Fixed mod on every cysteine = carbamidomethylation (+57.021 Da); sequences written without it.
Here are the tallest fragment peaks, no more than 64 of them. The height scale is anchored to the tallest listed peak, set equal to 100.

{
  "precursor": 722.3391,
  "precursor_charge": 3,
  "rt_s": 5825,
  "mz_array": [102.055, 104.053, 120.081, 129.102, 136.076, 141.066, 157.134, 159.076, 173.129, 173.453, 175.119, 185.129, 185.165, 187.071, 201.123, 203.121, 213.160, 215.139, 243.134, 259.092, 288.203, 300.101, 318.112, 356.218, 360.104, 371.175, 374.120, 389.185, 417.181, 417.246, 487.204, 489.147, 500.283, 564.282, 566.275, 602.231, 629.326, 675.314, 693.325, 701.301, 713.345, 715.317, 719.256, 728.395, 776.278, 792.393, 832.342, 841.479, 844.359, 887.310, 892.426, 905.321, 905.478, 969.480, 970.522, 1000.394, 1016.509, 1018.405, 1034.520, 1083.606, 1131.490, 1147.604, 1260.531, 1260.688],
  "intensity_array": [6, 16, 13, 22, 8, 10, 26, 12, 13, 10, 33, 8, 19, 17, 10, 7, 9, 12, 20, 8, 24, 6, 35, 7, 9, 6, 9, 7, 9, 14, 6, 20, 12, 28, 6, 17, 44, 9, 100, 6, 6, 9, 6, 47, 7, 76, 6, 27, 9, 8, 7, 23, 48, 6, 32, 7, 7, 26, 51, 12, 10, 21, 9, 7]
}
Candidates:
1) ADMVDDEELLELVEM(+15.99)EIR - confident
Elemental formula: C90H149N21O36S2; Monoisotopic mass: 2163.9916 Da; Precursor mass error: +1.8 ppm; Share of listed intensity explained: 81%; Organism: Sulfurospirillum multivorans; Measured neutral mass: 2163.995 Da; Residues whose order the peaks leave open: A1-D2, D5-E7
Fragment ions:
- immonium E, 102.055
- immonium M, 104.053
- a2, 159.076
- y1, 175.119
- internal LV-CO, 185.165
- b2, 187.071
- internal LV, 213.160
- internal EL-CO, 215.139
- internal EL, 243.134
- internal EE, 259.092
- y2, 288.203
- b3-H2O, 300.101
- b3, 318.112
- internal ELL, 356.218
- internal DDE, 360.104
- internal DEE, 374.120
- a4, 389.185
- b4, 417.181
- y3, 417.246
- internal DEEL, 487.204
- internal DDEE, 489.147
- y4-CH4SO, 500.283
- y4, 564.282
- y5-CH4SO, 629.326
- y5-H2O, 675.314
- y5, 693.325
- y6-CH4SO, 728.395
- b7, 776.278
- y6, 792.393
- y7-CH4SO, 841.479
- b8-H2O, 887.310
- b8, 905.321
- y7, 905.478
- y8-CH4SO, 970.522
- b9-H2O, 1000.394
- y8-H2O, 1016.509
- b9, 1018.405
- y8, 1034.520
- y9-CH4SO, 1083.606
- b10, 1131.490
- y9, 1147.604
- b11, 1260.531
- y10, 1260.688

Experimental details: The study covers Sulfurospirillum multivorans and Sulfurospirillum cavolei NBRC 109482. Proteomics of Sulfurospirillum multivorans and Sulfurospirillum cavolei to study fermentative hydrogen production. Cells were grown on pyruvate alone (fermentation) or pyruvate with fumarate as electron acceptor (respiration), and their proteomes were compared to identify the hydrogenase and enzymes involved in fermentation. Conditions of this sample: material: cells; extract: crude extract, short SDS gel cleanup. The proteins had been digested by trypsin. The measurements used Orbitrap Fusion as the mass spectrometer and HCD for fragmentation.